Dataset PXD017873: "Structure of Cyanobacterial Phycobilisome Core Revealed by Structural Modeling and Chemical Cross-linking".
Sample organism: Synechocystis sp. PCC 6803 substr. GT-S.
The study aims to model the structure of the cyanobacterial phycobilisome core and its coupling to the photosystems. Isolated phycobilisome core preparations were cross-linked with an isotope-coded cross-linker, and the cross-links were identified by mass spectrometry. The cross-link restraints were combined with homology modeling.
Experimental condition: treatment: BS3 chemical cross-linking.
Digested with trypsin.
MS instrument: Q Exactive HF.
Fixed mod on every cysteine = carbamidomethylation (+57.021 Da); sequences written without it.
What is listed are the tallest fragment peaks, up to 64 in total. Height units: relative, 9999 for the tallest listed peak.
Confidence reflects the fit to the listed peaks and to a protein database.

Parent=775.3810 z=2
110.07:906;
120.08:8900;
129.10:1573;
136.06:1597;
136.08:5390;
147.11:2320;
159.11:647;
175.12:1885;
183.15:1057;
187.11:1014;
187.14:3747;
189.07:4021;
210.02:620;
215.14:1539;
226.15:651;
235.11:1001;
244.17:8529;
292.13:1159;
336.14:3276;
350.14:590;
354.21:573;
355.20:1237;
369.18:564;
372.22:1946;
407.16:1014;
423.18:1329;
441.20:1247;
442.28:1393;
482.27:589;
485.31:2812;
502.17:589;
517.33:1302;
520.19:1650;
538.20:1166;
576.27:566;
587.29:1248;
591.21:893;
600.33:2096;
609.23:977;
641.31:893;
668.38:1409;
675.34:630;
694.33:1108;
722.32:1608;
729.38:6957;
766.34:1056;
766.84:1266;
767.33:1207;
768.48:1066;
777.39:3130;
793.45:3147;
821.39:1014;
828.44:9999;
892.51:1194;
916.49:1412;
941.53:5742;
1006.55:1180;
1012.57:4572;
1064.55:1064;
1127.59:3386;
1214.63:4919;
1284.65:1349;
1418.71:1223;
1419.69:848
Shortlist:
1) MGFSDALVEDLQPK 99%
Formula: C68H108N16O23S
Calculated mass: 1548.7494 Da
Bond coverage: 13 of 13
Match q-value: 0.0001
Protein match: Glucose-6-phosphate isomerase (pgi, P52983)
Residues: 29-42
Organism: Synechocystis sp.
Residues whose order the peaks leave open: none
Annotation:
mz,ion
120.08,immonium F
129.10,y1-H2O
147.11,y1
189.07,b2
226.15,y2-H2O
235.11,int. FS
244.17,y2
292.13,int. GFS
336.14,b3
350.14,int. FSD
354.21,y3-H2O
355.20,y3-NH3
372.22,y3
407.16,int. GFSD
485.31,y4
520.19,b5-H2O
538.20,b5
600.33,y5
609.23,b6
722.32,b7
729.38,y6
821.39,b8
828.44,y7
941.53,y8
1012.57,y9
1127.59,y10
1214.63,y11
1418.71,y13